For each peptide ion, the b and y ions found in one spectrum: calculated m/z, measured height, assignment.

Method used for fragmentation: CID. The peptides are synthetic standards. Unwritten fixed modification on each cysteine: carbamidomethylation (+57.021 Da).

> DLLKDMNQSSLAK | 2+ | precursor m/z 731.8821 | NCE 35
m/z = 218.150 rel = 4 assignment = y2+
m/z = 229.118 rel = 9 assignment = b2+
m/z = 317.182 rel = 1 assignment = y6++
m/z = 331.234 rel = 6 assignment = y3+
m/z = 342.202 rel = 11 assignment = b3+
m/z = 358.686 rel = 4 assignment = b6++
m/z = 374.203 rel = 3 assignment = y7++
m/z = 415.707 rel = 1 assignment = b7++
m/z = 418.266 rel = 10 assignment = y4+
m/z = 470.297 rel = 3 assignment = b4+
m/z = 479.737 rel = 3 assignment = b8++
m/z = 497.237 rel = 2 assignment = y9++
m/z = 505.298 rel = 30 assignment = y5+
m/z = 561.285 rel = 54 assignment = y10++
m/z = 566.769 rel = 7 assignment = b10++
m/z = 585.324 rel = 11 assignment = b5+
m/z = 617.827 rel = 77 assignment = y11++
m/z = 623.311 rel = 2 assignment = b11++
m/z = 633.357 rel = 17 assignment = y6+
m/z = 658.829 rel = 5 assignment = b12++
m/z = 674.369 rel = 100 assignment = y12++
m/z = 716.365 rel = 7 assignment = b6+
m/z = 747.400 rel = 2 assignment = y7+
m/z = 830.408 rel = 7 assignment = b7+
m/z = 878.440 rel = 8 assignment = y8+
m/z = 958.466 rel = 10 assignment = b8+
m/z = 993.467 rel = 2 assignment = y9+
m/z = 1045.498 rel = 7 assignment = b9+
m/z = 1121.562 rel = 34 assignment = y10+
m/z = 1132.530 rel = 4 assignment = b10+
m/z = 1234.646 rel = 6 assignment = y11+
m/z = 1245.614 rel = 9 assignment = b11+
m/z = 1316.651 rel = 11 assignment = b12+

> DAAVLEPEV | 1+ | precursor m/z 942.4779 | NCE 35
m/z = 344.182 rel = 12 assignment = y3+
m/z = 357.177 rel = 6 assignment = b4+
m/z = 470.261 rel = 6 assignment = b5+
m/z = 473.224 rel = 4 assignment = y4+
m/z = 586.308 rel = 9 assignment = y5+
m/z = 599.304 rel = 100 assignment = b6+
m/z = 685.377 rel = 2 assignment = y6+
m/z = 696.356 rel = 5 assignment = b7+
m/z = 756.414 rel = 4 assignment = y7+
m/z = 825.399 rel = 51 assignment = b8+
m/z = 827.451 rel = 1 assignment = y8+

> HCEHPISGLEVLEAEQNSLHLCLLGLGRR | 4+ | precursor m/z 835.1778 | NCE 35
m/z = 258.783 rel = 2 assignment = b6+++
m/z = 298.097 rel = 2 assignment = b2+
m/z = 315.520 rel = 2 assignment = y8+++
m/z = 336.219 rel = 1 assignment = y6++
m/z = 344.496 rel = 3 assignment = b9+++
m/z = 353.215 rel = 3 assignment = y9+++
m/z = 387.671 rel = 3 assignment = b6++
m/z = 388.242 rel = 3 assignment = y3+
m/z = 392.761 rel = 2 assignment = y7++
m/z = 398.901 rel = 3 assignment = y10+++
m/z = 420.533 rel = 1 assignment = b11+++
m/z = 427.139 rel = 6 assignment = b3+
m/z = 431.187 rel = 6 assignment = b7++
m/z = 436.596 rel = 2 assignment = y11+++
m/z = 458.227 rel = 4 assignment = b12+++
m/z = 459.698 rel = 10 assignment = b8++
m/z = 465.606 rel = 2 assignment = y12+++
m/z = 472.777 rel = 3 assignment = y8++
m/z = 501.326 rel = 3 assignment = y4+
m/z = 503.621 rel = 7 assignment = y13+++
m/z = 516.240 rel = 14 assignment = b9++
m/z = 524.921 rel = 3 assignment = b14+++
m/z = 529.319 rel = 3 assignment = y9++
m/z = 546.307 rel = 2 assignment = y14+++
m/z = 558.347 rel = 3 assignment = y5+
m/z = 564.198 rel = 9 assignment = b4+
m/z = 567.935 rel = 4 assignment = b15+++
m/z = 580.761 rel = 50 assignment = b10++
m/z = 589.321 rel = 6 assignment = y15+++
m/z = 597.848 rel = 7 assignment = y10++
m/z = 610.621 rel = 3 assignment = b16+++
m/z = 613.000 rel = 7 assignment = y16+++
m/z = 630.296 rel = 54 assignment = b11++
m/z = 648.635 rel = 2 assignment = b17+++
m/z = 654.390 rel = 8 assignment = y11++
m/z = 656.014 rel = 7 assignment = y17+++
m/z = 661.251 rel = 14 assignment = b5+
m/z = 671.431 rel = 5 assignment = y6+
m/z = 677.646 rel = 12 assignment = b18+++
m/z = 686.838 rel = 26 assignment = b12++
m/z = 693.709 rel = 9 assignment = y18+++
m/z = 697.906 rel = 12 assignment = y12++
m/z = 715.341 rel = 6 assignment = b19+++
m/z = 726.732 rel = 23 assignment = y19+++
m/z = 751.359 rel = 46 assignment = b13++
m/z = 754.928 rel = 33 assignment = y13++
m/z = 769.746 rel = 27 assignment = y20+++
m/z = 774.335 rel = 29 assignment = b6+
m/z = 784.515 rel = 12 assignment = y7+
m/z = 786.877 rel = 32 assignment = b14++
m/z = 798.722 rel = 20 assignment = b21+++
m/z = 807.441 rel = 53 assignment = y21+++
m/z = 818.957 rel = 49 assignment = y14++
m/z = 826.448 rel = 37 assignment = y22+++
m/z = 851.399 rel = 12 assignment = b15++
m/z = 852.065 rel = 5 assignment = b22+++
m/z = 855.459 rel = 11 assignment = y23+++
m/z = 861.367 rel = 7 assignment = b7+
m/z = 883.478 rel = 37 assignment = y15++
m/z = 889.760 rel = 6 assignment = b23+++
m/z = 893.153 rel = 9 assignment = y24+++
m/z = 915.428 rel = 13 assignment = b16++
m/z = 918.389 rel = 10 assignment = b8+
m/z = 918.997 rel = 89 assignment = y16++
m/z = 925.504 rel = 29 assignment = y25+++
m/z = 927.455 rel = 22 assignment = b24+++
m/z = 944.546 rel = 11 assignment = y8+
m/z = 946.462 rel = 8 assignment = b25+++
m/z = 971.191 rel = 13 assignment = y26+++
m/z = 972.449 rel = 12 assignment = b17++
m/z = 983.518 rel = 100 assignment = y17++
m/z = 984.156 rel = 36 assignment = b26+++
m/z = 1003.164 rel = 19 assignment = b27+++
m/z = 1014.205 rel = 22 assignment = y27+++
m/z = 1015.965 rel = 15 assignment = b18++
m/z = 1031.473 rel = 35 assignment = b9+
m/z = 1040.060 rel = 38 assignment = y18++
m/z = 1057.630 rel = 11 assignment = y9+
m/z = 1067.548 rel = 17 assignment = y28+++
m/z = 1072.507 rel = 10 assignment = b19++
m/z = 1089.594 rel = 32 assignment = y19++
m/z = 1141.037 rel = 14 assignment = b20++
m/z = 1154.115 rel = 15 assignment = y20++
m/z = 1160.515 rel = 12 assignment = b10+
m/z = 1194.689 rel = 10 assignment = y10+
m/z = 1197.579 rel = 1 assignment = b21++
m/z = 1210.658 rel = 1 assignment = y21++
m/z = 1239.168 rel = 10 assignment = y22++
m/z = 1259.584 rel = 8 assignment = b11+
m/z = 1277.594 rel = 1 assignment = b22++
m/z = 1282.684 rel = 20 assignment = y23++
m/z = 1339.226 rel = 3 assignment = y24++
m/z = 1372.668 rel = 4 assignment = b12+
m/z = 1387.753 rel = 7 assignment = y25++
m/z = 1504.242 rel = 2 assignment = b27++

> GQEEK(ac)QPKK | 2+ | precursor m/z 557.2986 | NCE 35
m/z = 186.087 rel = 21 assignment = b2+
m/z = 275.208 rel = 5 assignment = y2+
m/z = 315.130 rel = 19 assignment = b3+
m/z = 335.716 rel = 4 assignment = y5++
m/z = 371.672 rel = 3 assignment = b6++
m/z = 372.261 rel = 100 assignment = y3+
m/z = 400.237 rel = 3 assignment = y6++
m/z = 420.198 rel = 1 assignment = b7++
m/z = 444.173 rel = 10 assignment = b4+
m/z = 464.759 rel = 51 assignment = y7++
m/z = 484.246 rel = 6 assignment = b8++
m/z = 500.319 rel = 23 assignment = y4+
m/z = 528.788 rel = 8 assignment = y8++
m/z = 614.278 rel = 13 assignment = b5+
m/z = 670.425 rel = 31 assignment = y5+
m/z = 742.337 rel = 46 assignment = b6+
m/z = 799.467 rel = 45 assignment = y6+
m/z = 839.389 rel = 14 assignment = b7+
m/z = 928.510 rel = 70 assignment = y7+
m/z = 967.484 rel = 26 assignment = b8+

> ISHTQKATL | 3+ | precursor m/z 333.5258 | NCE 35
m/z = 132.102 rel = 2 assignment = y1+
m/z = 383.714 rel = 1 assignment = b7++
m/z = 399.727 rel = 2 assignment = y7++
m/z = 432.282 rel = 1 assignment = y4+
m/z = 434.238 rel = 34 assignment = b8++
m/z = 443.243 rel = 100 assignment = y8++
m/z = 661.388 rel = 1 assignment = y6+